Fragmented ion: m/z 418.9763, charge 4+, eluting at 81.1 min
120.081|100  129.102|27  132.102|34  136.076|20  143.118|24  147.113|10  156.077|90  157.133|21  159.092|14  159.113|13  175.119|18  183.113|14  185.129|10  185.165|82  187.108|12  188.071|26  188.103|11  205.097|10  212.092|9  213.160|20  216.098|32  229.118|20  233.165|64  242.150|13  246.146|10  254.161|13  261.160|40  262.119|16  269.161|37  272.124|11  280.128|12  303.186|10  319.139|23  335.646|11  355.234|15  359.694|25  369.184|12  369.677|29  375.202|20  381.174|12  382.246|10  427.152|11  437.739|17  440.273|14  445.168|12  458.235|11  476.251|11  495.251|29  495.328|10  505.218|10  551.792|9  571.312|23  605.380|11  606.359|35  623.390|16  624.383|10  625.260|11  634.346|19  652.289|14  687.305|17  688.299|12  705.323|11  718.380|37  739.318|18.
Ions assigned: imm. F 120.081 | a2 143.118 | y1 175.119 | internal DGV 272.124 | y5(2+) 359.694 | y7(2+) 437.739 | y3 440.273 | y8(2+) 495.251 | y9(2+) 551.792 | b6 571.312 | y5 718.380
Assignment: AVETGLLDGVFMHKR (confidence 90%)
PTMs: none | Share of listed intensity explained: 22% | Bond coverage: 6 of 14 | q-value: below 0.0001 | Order taken from the database: A1-L6, G9-V10, F11-M12, H13-K14

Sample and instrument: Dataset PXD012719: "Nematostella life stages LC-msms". Derived from Nematostella vectensis. The protease here was trypsin. Mass spectrometer Q Exactive, fragmentation HCD.